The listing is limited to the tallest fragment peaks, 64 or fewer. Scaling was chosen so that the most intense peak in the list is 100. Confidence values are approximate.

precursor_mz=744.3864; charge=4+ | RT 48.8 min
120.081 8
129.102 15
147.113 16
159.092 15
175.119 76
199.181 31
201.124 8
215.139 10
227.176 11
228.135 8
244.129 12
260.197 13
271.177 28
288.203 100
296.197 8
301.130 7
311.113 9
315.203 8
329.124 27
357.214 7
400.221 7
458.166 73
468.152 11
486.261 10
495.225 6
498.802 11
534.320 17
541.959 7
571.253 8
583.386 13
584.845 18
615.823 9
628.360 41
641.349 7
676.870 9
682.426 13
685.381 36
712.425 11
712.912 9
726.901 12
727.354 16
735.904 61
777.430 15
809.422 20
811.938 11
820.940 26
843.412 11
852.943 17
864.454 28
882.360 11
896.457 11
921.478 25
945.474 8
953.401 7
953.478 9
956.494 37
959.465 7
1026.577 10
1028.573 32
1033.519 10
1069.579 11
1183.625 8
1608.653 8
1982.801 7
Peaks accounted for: 175.119 -> y1 | 288.203 -> y2 | 682.426 -> y6 | 498.802 -> y9 2+ | 534.320 -> y10 2+ | 584.845 -> y11 2+ | 628.360 -> y12 2+ | 685.381 -> y13 2+ | 735.904 -> y14 2+ | 809.422 -> y15 2+ | 852.943 -> y16 2+ | 896.457 -> y17 2+ | 953.478 -> y18 2+ | 227.176 -> b2 | 583.386 -> b5 | 712.425 -> b6 | 956.494 -> b8 | 1069.579 -> b9 | 1183.625 -> b10 | 271.177 -> y2-NH3 | 676.870 -> y13-NH3 2+ | 726.901 -> y14-H2O 2+ | 820.940 -> y16-CH4SO 2+ | 864.454 -> y17-CH4SO 2+ | 921.478 -> y18-CH4SO 2+ | 199.181 -> a2 | 201.124 -> int(VT) | 215.139 -> int(TL) | 228.135 -> int(IN) | 244.129 -> int(DK) | 357.214 -> int(IDK)
Best hit: IIDKLEEDINSSM[+15.9949]TNSTAASRPPVTLR (very strong)
Calculated monoisotopic mass: 2973.5077 Da
Precursor error: +2.9 ppm
Explained intensity: 63%
Backbone bonds with an ion: 17 of 26
Measured neutral mass: 2973.516 Da
Stretches of unproven order: D3-L5, E7-D8, A19-R21, P22-T25

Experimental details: The biological source of the sample is Homo sapiens. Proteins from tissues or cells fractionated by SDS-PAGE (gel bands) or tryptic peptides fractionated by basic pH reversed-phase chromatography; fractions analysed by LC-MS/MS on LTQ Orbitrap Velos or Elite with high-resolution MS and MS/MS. Fragmentation | HCD.